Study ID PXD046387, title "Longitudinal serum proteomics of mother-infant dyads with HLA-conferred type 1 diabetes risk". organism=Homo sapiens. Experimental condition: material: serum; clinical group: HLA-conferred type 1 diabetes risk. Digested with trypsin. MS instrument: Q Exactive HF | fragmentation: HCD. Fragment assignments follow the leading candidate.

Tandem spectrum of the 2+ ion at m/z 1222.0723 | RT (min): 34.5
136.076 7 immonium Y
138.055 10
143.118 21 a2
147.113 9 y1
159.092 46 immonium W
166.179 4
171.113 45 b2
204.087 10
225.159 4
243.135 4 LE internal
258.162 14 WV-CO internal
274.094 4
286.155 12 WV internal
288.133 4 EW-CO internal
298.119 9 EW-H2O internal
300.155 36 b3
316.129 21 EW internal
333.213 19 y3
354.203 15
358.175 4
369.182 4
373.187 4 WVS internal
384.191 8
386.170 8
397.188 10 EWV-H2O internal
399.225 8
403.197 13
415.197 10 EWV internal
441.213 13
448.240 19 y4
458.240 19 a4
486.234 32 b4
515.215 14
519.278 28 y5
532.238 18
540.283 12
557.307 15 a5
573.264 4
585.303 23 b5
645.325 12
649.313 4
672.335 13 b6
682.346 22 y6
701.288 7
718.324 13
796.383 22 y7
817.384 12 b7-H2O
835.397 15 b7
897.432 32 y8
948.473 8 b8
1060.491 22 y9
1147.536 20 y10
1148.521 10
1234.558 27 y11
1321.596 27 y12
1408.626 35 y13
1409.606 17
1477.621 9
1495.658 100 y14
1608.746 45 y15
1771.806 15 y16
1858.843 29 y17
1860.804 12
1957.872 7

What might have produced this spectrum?
GLEWVSYISSSSSYTNYADSVK
Confidence: confident
Competing matches: none found

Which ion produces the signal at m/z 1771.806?
The identity of the m/z 1771.806 peak is y16: the last 16 residues (YISSSSSYTNYADSVK), charge 1+.

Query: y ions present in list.
y1, y3, y4, y5, y6, y7, y8, y9, y10, y11, y12, y13, y14, y15, y16 and y17.

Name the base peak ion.
The ion observed at m/z 1495.658 is y14. It represents the last 14 residues (SSSSSYTNYADSVK), charge 1+.